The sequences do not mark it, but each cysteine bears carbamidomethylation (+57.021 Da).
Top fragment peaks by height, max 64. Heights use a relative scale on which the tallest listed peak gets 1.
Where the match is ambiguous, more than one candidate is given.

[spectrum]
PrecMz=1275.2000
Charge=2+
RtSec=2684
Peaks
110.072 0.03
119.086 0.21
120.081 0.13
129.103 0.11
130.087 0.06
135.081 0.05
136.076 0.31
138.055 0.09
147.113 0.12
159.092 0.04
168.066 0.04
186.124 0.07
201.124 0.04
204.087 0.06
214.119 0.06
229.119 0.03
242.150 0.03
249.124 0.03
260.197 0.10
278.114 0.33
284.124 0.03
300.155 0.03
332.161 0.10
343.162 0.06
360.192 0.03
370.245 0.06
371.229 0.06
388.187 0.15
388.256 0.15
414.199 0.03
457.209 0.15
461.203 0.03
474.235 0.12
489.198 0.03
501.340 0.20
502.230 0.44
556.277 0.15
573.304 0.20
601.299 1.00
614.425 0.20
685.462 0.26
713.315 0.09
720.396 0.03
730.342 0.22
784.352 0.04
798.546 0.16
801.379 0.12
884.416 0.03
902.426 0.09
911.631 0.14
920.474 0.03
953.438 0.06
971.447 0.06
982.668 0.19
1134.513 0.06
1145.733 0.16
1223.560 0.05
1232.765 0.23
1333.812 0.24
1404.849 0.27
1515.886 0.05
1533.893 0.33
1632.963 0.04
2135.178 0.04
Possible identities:
#1 DPGKQLYN(+0.98)VEATSYALLALLQLK 0.55
#2 DPGKQ(+0.98)LYNVEATSYALLALLQLK 0.40
#3 DPGKQLYNVEATSYALLALLQLK at M+1 0.05
Source protein: Complement C3 (C3, P01024) | Location: 1222-1244 | Precursor neutral mass: 2548.385 Da
Assignments (first sequence):
129.103 → y1-18
130.087 → y1-17
136.076 → Y immonium
147.113 → y1
186.124 → internal GK
201.124 → internal VE-28
229.119 → internal VE
242.150 → internal QL
260.197 → y2
300.155 → internal VEA
370.245 → y3-18
371.229 → y3-17
388.256 → y3
501.340 → y4
614.425 → y5
685.462 → y6
798.546 → y7
911.631 → y8
982.668 → y9
1145.733 → y10
1232.765 → y11
1333.812 → y12
1404.849 → y13
1515.886 → y14-18
1533.893 → y14
1632.963 → y15
2135.178 → y19-17

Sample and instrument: The sample was obtained from Homo sapiens. Sample conditions: material: blood plasma; clinical group: obesity; extract: undepleted plasma digest. Ion dissociation was performed by HCD.